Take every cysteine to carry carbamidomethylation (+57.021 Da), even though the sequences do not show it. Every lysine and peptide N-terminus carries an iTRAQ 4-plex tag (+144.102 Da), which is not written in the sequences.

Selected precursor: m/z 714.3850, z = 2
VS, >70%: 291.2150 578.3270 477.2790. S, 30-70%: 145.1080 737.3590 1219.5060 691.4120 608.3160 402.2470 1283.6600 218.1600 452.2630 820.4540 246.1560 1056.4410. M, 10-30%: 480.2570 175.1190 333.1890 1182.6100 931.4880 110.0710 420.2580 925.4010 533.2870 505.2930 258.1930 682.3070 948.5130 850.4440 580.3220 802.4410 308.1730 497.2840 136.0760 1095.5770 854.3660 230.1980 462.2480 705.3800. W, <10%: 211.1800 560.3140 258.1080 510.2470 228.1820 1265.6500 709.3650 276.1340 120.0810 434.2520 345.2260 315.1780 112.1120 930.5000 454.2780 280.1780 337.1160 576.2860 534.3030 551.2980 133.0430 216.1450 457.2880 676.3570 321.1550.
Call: TSFQELTGEK
Estimated confidence: confident
Mods: only the fixed ones
Chemical formula: C57[13C]6H102N14[15N]2O21
Calculated mass: 1426.7547 Da
Backbone bonds with an ion: 9 of 9
Taxon: Mus musculus
Order not fixed by the main ion series: none
Annotation: 120.0810 = F immonium, 145.1080 = tag ion, 218.1600 = a1, 246.1560 = b1, 258.1080 = int(QE), 276.1340 = int(FQ), 291.2150 = y1, 315.1780 = b2-H2O, 333.1890 = b2, 402.2470 = y2-H2O, 420.2580 = y2, 452.2630 = a3, 462.2480 = b3-H2O, 477.2790 = y3, 480.2570 = b3, 560.3140 = y4-H2O, 578.3270 = y4, 580.3220 = a4, 608.3160 = b4, 691.4120 = y5, 705.3800 = p-H2O(2+), 709.3650 = a5, 737.3590 = b5, 802.4410 = y6-H2O, 820.4540 = y6, 850.4440 = b6, 930.5000 = y7-H2O, 931.4880 = y7-NH3, 948.5130 = y7, 1095.5770 = y8, 1182.6100 = y9

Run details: The sample comes from Mus musculus. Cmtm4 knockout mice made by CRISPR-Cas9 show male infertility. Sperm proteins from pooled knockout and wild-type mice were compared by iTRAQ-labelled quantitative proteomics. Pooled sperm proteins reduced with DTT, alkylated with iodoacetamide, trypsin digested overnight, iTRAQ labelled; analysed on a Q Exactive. Recorded for this sample: material: sperm; itraq mix: Cmtm4 knockout and wild type. Protein cleavage by trypsin. MS instrument: Q Exactive.